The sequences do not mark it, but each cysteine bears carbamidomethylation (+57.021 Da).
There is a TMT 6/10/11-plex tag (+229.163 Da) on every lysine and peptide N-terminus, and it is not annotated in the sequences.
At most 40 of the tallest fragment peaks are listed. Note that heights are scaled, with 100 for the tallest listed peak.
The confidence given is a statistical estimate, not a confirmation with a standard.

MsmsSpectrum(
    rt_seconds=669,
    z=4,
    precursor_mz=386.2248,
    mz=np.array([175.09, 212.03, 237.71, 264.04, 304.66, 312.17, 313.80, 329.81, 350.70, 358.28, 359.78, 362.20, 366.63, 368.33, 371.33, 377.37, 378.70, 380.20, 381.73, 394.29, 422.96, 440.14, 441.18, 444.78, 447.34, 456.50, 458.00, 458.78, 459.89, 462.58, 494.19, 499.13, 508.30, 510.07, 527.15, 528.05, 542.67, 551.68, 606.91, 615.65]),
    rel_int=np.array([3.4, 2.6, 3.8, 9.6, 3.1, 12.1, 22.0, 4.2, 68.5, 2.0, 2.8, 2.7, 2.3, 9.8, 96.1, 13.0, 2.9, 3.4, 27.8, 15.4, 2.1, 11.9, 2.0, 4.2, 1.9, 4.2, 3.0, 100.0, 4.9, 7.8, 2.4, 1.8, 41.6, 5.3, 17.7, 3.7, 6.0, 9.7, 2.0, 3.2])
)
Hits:
* KAEEVSQHR - 99%
Chemical formula: C60[13C]8H114N18[15N]2O20; Monoisotopic mass: 1540.8727 Da; Explained intensity: 51%; Bond coverage: 6 of 8; Species: Mus musculus
Fragment annotation:
mz,ion
458.78,b4++
508.30,b5++
381.73,precursor-H2O++++
313.80,y5++
527.15,y4
394.29,b3++
312.17,y2
440.14,y3
551.68,b6++
264.04,y4++
528.05,y4 13C
175.09,y1
441.18,y3 13C

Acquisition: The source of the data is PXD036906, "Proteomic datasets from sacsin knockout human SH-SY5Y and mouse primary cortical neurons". This one is from Mus musculus. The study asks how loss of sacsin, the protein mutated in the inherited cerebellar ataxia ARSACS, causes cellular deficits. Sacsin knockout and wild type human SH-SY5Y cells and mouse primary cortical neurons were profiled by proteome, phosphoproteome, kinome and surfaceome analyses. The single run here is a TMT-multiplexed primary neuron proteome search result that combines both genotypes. The proteins had been digested by trypsin. Fragmentation = CID. MS2 resolution: low (0.5 m/z tolerance).